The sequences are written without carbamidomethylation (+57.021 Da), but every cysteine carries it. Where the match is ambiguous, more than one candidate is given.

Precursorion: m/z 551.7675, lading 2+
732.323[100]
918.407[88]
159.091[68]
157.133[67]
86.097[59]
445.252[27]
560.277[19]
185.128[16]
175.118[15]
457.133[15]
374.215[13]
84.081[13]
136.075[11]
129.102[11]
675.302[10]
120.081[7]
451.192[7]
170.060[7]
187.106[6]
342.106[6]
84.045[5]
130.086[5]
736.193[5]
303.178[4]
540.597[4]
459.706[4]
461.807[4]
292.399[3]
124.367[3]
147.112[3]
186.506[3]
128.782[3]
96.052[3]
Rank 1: AIWGDDAAQR (99%)
Modifications: none
Molecular formula: C47H71N15O16
Backbone bonds with an ion: 8 of 9
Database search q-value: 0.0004
Organism: Paramecium tetraurelia
Observed mass: 1101.520 Da
Peak identities: 84.045 -> imm(Q-NH3), 86.097 -> imm(L/I), 157.133 -> a2, 159.091 -> imm(W), 175.118 -> y1, 185.128 -> b2, 303.178 -> y2, 374.215 -> y3, 445.252 -> y4, 451.192 -> y8-NH3++, 459.706 -> y8++, 560.277 -> y5, 675.302 -> y6, 732.323 -> y7, 918.407 -> y8

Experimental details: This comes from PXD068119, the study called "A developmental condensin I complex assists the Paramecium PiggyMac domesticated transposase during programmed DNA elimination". The sample was taken from Paramecium tetraurelia. Digestion was done with trypsin. Instrument = timsTOF Pro 2.